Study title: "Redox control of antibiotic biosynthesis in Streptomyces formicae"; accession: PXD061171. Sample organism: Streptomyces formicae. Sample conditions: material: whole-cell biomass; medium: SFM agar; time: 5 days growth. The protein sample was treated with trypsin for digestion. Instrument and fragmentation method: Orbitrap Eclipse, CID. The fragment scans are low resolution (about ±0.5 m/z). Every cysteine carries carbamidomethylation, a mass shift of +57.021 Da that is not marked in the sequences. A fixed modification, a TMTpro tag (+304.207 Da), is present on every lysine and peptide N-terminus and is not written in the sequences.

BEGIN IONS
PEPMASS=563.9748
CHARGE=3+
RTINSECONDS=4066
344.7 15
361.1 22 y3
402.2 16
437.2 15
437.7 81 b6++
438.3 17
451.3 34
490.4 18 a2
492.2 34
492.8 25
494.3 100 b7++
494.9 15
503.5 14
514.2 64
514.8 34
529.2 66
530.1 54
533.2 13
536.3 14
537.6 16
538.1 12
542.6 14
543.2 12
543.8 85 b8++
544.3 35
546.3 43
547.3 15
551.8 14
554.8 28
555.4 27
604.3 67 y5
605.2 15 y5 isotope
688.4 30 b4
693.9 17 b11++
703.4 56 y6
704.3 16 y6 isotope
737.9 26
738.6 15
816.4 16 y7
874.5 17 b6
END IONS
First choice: NVAVDALVDQGER (90%)
Formula: C65[13C]7H121N19[15N]2O25
Calculated mass: 1688.9018 Da
Intensity explained: 44%
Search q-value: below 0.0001
Organism: Streptomyces formicae
Neutral mass: 1688.903 Da
Residues whose order the peaks leave open: N1-V4, D5-A6, D9-Q10, E12-R13